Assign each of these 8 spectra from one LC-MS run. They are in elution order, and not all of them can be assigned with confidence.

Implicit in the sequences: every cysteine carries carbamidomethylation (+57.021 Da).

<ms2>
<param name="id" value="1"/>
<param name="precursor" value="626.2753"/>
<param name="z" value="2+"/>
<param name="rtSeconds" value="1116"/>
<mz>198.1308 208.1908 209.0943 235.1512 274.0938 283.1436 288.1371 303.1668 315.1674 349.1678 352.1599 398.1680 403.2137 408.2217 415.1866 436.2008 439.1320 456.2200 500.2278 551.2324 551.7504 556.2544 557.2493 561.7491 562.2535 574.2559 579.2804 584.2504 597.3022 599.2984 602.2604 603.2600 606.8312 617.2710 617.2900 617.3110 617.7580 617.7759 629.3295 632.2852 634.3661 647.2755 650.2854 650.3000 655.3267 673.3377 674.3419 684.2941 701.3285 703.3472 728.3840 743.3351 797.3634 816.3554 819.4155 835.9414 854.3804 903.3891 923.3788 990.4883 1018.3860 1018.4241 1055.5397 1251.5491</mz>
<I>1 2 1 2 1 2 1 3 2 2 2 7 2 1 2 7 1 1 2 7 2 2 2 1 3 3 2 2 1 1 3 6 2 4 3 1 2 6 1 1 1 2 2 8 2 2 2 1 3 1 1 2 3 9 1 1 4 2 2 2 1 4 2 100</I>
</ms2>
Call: KN[-17.0265]GDGFVDSDSK
Confidence in the match: leaning
Peak annotations:
- 209.0943: b2-17
- 283.1436: b3
- 349.1678: y3
- 398.1680: b4
- 436.2008: y4
- 551.2324: y5
- 584.2504: b6-18
- 602.2604: b6
- 617.2710: precursor-18(2+)
- 617.7580: precursor-17(2+)
- 632.2852: y6-18
- 650.3000: y6
- 684.2941: b7-17
- 701.3285: b7
- 797.3634: y7
- 816.3554: b8
- 854.3804: y8
- 903.3891: b9
- 1018.4241: b10
- 1251.5491: precursor

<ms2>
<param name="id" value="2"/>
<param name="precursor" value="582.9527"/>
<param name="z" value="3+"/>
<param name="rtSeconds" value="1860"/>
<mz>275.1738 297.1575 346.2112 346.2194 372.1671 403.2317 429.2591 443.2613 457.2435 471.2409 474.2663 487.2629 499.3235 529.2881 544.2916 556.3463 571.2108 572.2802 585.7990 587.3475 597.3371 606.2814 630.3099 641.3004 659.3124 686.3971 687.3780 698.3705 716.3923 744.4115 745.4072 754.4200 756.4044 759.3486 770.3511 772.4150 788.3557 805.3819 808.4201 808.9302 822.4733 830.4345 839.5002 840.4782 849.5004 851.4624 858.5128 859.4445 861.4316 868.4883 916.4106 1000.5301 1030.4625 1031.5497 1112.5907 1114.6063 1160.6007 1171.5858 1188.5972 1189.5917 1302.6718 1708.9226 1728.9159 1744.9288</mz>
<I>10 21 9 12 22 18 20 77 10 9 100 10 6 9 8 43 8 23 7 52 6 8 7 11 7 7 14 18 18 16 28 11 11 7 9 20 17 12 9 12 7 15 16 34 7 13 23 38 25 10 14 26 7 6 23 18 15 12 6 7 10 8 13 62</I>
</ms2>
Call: YAHLSSEQNEIAIDR via the M+1 peak
Confidence in the match: confident
Molecular formula: C74H116N22O27
Peak annotations:
- 372.1671: b3
- 403.2317: y3
- 457.2435: y4-17
- 471.2409: y8-17(2+)
- 474.2663: y4
- 572.2802: b5
- 587.3475: y5
- 641.3004: b6-18
- 659.3124: b6
- 716.3923: y6
- 770.3511: b7-18
- 788.3557: b7
- 830.4345: y7
- 916.4106: b8
- 1030.4625: b9

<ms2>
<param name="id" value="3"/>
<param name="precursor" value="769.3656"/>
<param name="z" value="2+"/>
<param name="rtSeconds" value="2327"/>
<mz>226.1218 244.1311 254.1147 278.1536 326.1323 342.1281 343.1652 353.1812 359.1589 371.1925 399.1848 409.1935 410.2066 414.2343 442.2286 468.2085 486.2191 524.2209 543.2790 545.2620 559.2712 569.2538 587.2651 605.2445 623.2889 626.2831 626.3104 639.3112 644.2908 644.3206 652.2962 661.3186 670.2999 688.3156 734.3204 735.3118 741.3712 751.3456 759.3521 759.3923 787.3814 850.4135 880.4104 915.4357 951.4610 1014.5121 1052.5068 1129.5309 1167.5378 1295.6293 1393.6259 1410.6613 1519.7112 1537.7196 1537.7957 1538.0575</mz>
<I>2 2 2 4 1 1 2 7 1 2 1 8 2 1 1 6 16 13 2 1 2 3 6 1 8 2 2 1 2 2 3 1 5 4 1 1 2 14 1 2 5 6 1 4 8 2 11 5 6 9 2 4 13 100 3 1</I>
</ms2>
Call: no confident match

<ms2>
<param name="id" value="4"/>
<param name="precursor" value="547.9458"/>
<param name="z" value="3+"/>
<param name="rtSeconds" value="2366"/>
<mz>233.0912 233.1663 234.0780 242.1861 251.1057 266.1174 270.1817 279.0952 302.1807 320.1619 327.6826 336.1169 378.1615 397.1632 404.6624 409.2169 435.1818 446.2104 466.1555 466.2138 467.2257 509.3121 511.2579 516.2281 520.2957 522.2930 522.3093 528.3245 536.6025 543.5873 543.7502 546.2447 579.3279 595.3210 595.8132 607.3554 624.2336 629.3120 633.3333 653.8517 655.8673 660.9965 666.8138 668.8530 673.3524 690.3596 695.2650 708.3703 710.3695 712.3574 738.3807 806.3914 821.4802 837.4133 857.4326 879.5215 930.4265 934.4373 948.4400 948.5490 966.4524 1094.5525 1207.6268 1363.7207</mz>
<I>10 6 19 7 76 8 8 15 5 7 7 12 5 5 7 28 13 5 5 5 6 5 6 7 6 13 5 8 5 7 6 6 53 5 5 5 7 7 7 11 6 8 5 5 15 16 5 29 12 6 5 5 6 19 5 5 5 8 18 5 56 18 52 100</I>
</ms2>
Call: unidentified

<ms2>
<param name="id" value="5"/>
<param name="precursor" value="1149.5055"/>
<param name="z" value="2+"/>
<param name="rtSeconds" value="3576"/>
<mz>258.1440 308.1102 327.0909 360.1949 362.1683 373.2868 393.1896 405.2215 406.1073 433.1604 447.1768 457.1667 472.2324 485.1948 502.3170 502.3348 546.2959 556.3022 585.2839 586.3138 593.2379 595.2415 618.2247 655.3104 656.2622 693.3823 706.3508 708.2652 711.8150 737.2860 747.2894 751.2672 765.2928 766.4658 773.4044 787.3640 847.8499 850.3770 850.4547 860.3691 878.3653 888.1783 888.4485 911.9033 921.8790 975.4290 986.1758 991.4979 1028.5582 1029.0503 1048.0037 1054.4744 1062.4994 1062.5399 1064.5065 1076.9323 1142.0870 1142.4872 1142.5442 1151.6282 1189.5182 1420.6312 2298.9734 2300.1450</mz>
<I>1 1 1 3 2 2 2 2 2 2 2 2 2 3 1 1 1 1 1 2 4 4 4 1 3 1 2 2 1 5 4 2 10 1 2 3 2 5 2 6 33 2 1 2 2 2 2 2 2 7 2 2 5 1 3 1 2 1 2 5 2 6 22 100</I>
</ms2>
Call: GDLGDCFIPCTPN[+0.9840]GCMELIK
Confidence in the match: doubtful
Peak annotations:
- 258.1440: a3
- 373.2868: y3
- 502.3170: y4
- 618.2247: b6
- 747.2894: b7-18
- 765.2928: b7
- 850.3770: a8
- 860.3691: b8-18
- 878.3653: b8
- 911.9033: y15-18(2+)
- 975.4290: b9
- 1054.4744: y18-18(2+)
- 1062.4994: y9
- 1420.6312: y12

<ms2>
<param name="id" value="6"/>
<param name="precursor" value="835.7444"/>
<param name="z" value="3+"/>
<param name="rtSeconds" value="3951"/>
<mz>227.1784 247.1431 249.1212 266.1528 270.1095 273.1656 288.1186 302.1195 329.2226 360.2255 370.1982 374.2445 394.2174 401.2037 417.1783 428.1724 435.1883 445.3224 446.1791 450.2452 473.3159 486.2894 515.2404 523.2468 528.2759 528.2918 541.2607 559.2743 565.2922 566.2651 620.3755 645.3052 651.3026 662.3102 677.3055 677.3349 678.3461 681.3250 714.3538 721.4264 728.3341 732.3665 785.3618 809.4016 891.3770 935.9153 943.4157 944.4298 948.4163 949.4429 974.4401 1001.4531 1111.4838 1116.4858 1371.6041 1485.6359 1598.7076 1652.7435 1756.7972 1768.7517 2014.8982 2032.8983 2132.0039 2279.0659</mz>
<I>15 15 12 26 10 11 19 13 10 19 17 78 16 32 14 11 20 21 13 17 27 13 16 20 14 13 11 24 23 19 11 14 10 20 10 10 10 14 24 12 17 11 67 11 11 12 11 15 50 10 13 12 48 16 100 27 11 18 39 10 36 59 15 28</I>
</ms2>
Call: ILFVFESALNPGNEEMGEHLMK
Confidence in the match: fairly confident
Lower-ranked matches: IIFVFESALNPGNEEMGEHMIK (doubtful)
Molecular formula: C112H173N27O34S2
Peak annotations, assuming the first:
- 227.1784: b2
- 270.1095: ESA-18 internal
- 288.1186: ESA internal
- 360.2255: LFV internal
- 374.2445: b3
- 401.2037: ESAL internal
- 435.1883: FESA internal
- 473.3159: b4
- 528.2918: y4
- 620.3755: b5
- 677.3055: y12-18(2+)
- 714.3538: y6
- 943.4157: y17(2+)
- 974.4401: y8
- 1371.6041: y12
- 1485.6359: y13
- 1598.7076: y14
- 1652.7435: y15-17
- 1756.7972: y16
- 2014.8982: y18-18
- 2032.8983: y18
- 2132.0039: y19
- 2279.0659: y20

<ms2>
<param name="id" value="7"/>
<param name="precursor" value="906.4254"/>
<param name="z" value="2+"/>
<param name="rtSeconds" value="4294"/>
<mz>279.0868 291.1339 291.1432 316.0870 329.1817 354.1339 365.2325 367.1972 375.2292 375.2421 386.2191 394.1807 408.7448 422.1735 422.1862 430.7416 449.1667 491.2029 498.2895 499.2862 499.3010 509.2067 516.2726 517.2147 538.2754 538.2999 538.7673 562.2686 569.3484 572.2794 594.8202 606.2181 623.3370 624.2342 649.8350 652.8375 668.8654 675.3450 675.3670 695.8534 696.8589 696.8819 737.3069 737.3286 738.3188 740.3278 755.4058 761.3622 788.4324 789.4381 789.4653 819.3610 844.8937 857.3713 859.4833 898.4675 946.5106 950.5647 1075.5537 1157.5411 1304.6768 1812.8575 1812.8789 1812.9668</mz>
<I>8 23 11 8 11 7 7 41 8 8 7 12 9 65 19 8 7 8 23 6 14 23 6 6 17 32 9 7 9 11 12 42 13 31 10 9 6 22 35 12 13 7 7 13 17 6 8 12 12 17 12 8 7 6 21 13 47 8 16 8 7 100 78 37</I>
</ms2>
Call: [+27.9949]-VYMSDLESALHYSLR
Confidence in the match: fairly confident
Molecular formula: C80H122N20O26S
Peak annotations:
- 291.1339: b2
- 375.2292: y3
- 394.1807: a3
- 422.1735: b3
- 491.2029: b4-18
- 509.2067: b4
- 538.2754: y9(2+)
- 538.2999: y4
- 594.8202: y10(2+)
- 606.2181: b5-18
- 624.2342: b5
- 675.3670: y5
- 695.8534: y12(2+)
- 737.3069: b6
- 761.3622: y13(2+)
- 788.4324: y6
- 859.4833: y7
- 946.5106: y8
- 1075.5537: y9

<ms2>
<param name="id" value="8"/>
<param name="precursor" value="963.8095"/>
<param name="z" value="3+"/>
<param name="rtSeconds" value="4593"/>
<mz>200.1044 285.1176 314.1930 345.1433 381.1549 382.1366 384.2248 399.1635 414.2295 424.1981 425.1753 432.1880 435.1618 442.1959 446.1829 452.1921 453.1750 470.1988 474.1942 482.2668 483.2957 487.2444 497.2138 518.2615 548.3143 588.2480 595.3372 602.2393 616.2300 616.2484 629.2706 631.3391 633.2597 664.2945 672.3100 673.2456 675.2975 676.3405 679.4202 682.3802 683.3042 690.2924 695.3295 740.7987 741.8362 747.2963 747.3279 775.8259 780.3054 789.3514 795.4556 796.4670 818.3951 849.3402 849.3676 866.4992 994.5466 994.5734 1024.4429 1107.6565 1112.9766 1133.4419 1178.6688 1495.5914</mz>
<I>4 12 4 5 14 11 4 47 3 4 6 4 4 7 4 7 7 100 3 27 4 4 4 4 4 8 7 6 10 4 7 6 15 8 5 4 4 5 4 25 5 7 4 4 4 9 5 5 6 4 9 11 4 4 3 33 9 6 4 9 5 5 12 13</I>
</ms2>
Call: [+27.9949]-QQNAYGGFSSTQDTVVALQALSLYATK
Confidence in the match: fairly confident
Molecular formula: C127H197N33O44
Peak annotations:
- 200.1044: QA internal
- 285.1176: b2
- 381.1549: b3-18
- 382.1366: b3-17
- 384.2248: ALQA internal
- 399.1635: b3
- 452.1921: b4-18
- 453.1750: b4-17
- 470.1988: b4
- 482.2668: y4
- 595.3372: y5
- 616.2300: b5-17
- 633.2597: b5
- 673.2456: b6-17
- 682.3802: y6
- 690.2924: b6
- 747.2963: b7
- 795.4556: y7
- 866.4992: y8
- 994.5466: y9
- 1107.6565: y10
- 1178.6688: y11
- 1495.5914: b14-18

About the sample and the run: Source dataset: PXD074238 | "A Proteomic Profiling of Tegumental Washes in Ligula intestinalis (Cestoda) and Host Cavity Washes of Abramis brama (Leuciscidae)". Washes in PBS with protease inhibitors; SDS lysis, TCEP reduction, chloroacetamide alkylation, S-Trap trypsin digestion; nano-LC on Aurora C18 column, 70-min gradient; timsTOF Pro positive-mode DDA-PASEF. Sample details: extract: PBS wash with protease inhibitors. Protease: trypsin. Spectra were acquired on timsTOF Pro.